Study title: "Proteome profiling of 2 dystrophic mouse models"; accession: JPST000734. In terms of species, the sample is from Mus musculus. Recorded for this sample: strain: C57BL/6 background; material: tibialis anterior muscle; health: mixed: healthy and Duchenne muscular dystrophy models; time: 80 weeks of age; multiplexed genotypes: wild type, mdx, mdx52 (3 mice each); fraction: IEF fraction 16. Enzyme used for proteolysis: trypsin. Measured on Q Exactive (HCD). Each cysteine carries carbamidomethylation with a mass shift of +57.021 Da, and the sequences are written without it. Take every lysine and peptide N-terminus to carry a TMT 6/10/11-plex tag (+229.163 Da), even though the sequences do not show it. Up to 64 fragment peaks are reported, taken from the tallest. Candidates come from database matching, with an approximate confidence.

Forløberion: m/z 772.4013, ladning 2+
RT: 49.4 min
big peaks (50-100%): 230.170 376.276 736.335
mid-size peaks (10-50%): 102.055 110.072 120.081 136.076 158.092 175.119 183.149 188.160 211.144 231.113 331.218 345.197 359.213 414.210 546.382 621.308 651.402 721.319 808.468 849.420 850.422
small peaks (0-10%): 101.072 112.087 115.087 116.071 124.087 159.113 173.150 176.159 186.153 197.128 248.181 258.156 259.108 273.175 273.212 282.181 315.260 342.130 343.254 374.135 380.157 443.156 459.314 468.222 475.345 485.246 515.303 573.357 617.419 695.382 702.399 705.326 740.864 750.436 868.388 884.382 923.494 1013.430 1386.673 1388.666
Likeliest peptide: EFDDLPLAE(-18.01)QR (prob. 85%)
Elemental formula: C66[13C]4H107N16[15N]O22; Monoisotopic mass: 1542.7881 Da; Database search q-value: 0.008; Protein: Sarcoplasmic/endoplasmic reticulum calcium ATPase 1 (Atp2a1, Q8R429); Residues: 657-667; Measured neutral mass: 1542.788 Da; Order not fixed by the main ion series: F2-D3, P6-L7, E9-Q10
Labelled peaks: imm. Q (101.072), imm. E (102.055), imm. R-NH3 (112.087), imm. F (120.081), y_1-NH3 (158.092), y_1 (175.119), cleaved tag (230.170), internal-PLA (282.181), a_1 (331.218), b_1 (359.213), y_3 (414.210), y_4-NH3 (468.222), y_4 (485.246), b_3 (621.308), y_6 (695.382), b_4 (736.335), y_7 (808.468), b_5 (849.420), b_5 iso1 (850.422), y_8 (923.494)